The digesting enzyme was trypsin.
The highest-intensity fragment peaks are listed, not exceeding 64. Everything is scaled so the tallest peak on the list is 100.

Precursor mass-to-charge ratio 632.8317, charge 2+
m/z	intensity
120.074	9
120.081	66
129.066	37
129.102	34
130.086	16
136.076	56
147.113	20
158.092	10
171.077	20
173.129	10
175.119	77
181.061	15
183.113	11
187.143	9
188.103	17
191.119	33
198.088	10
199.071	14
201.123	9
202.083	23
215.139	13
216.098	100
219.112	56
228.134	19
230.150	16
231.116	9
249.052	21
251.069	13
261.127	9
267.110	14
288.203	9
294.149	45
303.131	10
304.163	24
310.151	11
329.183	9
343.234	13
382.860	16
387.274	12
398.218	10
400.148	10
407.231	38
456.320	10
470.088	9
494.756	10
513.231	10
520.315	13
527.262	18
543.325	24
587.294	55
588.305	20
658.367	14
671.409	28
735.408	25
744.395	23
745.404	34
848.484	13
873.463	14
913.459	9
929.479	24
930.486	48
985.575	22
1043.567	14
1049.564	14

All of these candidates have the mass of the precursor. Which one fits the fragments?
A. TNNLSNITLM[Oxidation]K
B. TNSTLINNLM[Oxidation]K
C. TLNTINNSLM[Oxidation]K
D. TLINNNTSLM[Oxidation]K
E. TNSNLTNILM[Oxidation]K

Selected: E, TNSNLTNILM[Oxidation]K.

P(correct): 99%
Labelled peaks:
129.102: y(1)-H2O
130.086: y(1)-NH3
147.113: y(1)
188.103: a(2)
198.088: b(2)-H2O
199.071: b(2)-NH3
216.098: b(2)
230.150: y(2)-CH4SO
294.149: y(2)
303.131: b(3)
329.183: NLT internal
343.234: y(3)-CH4SO
400.148: b(4)-NH3
407.231: y(3)
456.320: y(4)-CH4SO
513.231: b(5)-NH3
520.315: y(4)
671.409: y(6)-CH4SO
735.408: y(6)
848.484: y(7)
985.575: y(9)-CH4SO
1049.564: y(9)